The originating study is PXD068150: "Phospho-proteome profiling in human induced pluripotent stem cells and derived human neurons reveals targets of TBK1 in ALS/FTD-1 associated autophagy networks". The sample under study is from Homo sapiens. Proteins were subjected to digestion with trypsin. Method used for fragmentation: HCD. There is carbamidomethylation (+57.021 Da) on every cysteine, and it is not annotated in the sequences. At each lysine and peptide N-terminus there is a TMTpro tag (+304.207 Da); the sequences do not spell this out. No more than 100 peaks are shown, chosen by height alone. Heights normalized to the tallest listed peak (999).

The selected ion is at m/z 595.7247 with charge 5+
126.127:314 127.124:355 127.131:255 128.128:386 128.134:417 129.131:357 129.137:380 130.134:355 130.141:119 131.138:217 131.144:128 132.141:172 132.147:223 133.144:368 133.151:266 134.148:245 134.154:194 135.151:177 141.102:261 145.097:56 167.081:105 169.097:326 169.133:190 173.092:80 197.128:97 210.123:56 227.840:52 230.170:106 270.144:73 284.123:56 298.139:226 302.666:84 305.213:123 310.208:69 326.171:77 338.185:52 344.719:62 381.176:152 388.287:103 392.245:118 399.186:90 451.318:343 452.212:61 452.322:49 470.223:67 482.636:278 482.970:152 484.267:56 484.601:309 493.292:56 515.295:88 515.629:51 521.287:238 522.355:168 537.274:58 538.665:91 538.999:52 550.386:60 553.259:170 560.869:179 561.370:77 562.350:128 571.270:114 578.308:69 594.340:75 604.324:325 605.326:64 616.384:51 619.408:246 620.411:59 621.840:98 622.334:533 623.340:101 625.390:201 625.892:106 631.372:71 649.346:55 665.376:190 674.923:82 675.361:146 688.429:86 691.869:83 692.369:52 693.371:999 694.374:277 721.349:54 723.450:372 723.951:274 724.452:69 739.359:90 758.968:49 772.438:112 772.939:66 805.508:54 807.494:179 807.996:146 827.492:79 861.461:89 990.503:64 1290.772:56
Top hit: SETAPAETATPAPVEKS(+79.97)PAK (confidence 0.99)
Mods: phosphorylation on S17
Mass error: -0.4 ppm
Intensity explained: 82%
Bonds covered: 10 of 19
Measured neutral mass: 2973.587 Da
Stretches of unproven order: P5-A6, T8-A12, P13-S17
Marked peaks: reporter ion 126.127, reporter ion 127.124, reporter ion 127.131, reporter ion 128.128, reporter ion 128.134, reporter ion 129.131, reporter ion 129.137, reporter ion 130.134, reporter ion 130.141, reporter ion 131.138, reporter ion 131.144, reporter ion 132.141, reporter ion 132.147, reporter ion 133.144, reporter ion 133.151, reporter ion 134.148, reporter ion 134.154, reporter ion 135.151, int AP-CO 141.102, int TA-CO 145.097, int AP 169.097, int PV-CO 169.133, int TA 173.092, int PV 197.128, int TAP 270.144, int PAE 298.139, intact tag 305.213, y3++ 310.208, int PVE 326.171, y4-H3PO4++ 344.719, b1+ 392.245, int ETAP 399.186, y1+ 451.318, y1+ M+1 452.322, int PAETA 470.223, a2+ 493.292, y8+++ 515.295, y8+++ M+1 515.629, b2+ 521.287, y2+ 522.355, y5-H3PO4++ 560.869, y5-H3PO4++ M+1 561.370, int EK 562.350, int PAETAT 571.270, b3-H2O+ 604.324, b3-H2O+ M+1 605.326, y3+ 619.408, y3+ M+1 620.411, b3+ 622.334, b3+ M+1 623.340, y6-H3PO4++ 625.390, y6-H3PO4++ M+1 625.892, y6-H2O++ 665.376, y7-H3PO4++ 674.923, b4-H2O+ 675.361, y4-H3PO4+ 688.429, b4+ 693.371, b4+ M+1 694.374, y8-H3PO4++ 723.450, y8-H3PO4++ M+1 723.951, y8-H3PO4++ M+2 724.452, y9-H3PO4++ 758.968, y8++ 772.438, y8++ M+1 772.939, y10-H3PO4++ 807.494, y10-H3PO4++ M+1 807.996, b6+ 861.461, b7+ 990.503